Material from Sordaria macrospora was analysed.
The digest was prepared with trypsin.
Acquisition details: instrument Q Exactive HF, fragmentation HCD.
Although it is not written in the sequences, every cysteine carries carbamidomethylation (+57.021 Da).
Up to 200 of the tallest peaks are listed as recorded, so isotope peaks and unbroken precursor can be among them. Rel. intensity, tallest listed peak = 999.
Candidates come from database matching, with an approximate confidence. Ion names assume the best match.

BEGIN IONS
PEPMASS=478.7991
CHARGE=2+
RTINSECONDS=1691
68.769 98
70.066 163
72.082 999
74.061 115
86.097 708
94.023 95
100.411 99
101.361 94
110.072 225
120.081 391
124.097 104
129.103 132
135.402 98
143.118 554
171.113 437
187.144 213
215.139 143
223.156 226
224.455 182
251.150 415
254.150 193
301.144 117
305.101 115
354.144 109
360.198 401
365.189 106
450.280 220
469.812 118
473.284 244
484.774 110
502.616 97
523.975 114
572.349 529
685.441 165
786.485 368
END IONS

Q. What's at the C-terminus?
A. Arginine (R).

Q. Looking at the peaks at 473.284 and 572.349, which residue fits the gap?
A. The step is 99.065; valine (V) has residue mass 99.068 and matches it.

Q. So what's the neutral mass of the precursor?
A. Subtract 1.00728 from the m/z and multiply the result by 2: 955.584 Da.

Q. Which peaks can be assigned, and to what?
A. V immonium (72.08), T immonium (74.06), L/I immonium (86.10), a(2) (143.12), b(2) (171.11), int TI-CO (187.14), int TI (215.14), b(3)-H2O (254.15), y(4) (360.20), y(5) (473.28), y(6) (572.35), y(7) (685.44), y(8) (786.49)

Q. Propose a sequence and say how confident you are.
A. AVTIVIGGAR (confidence 0.99)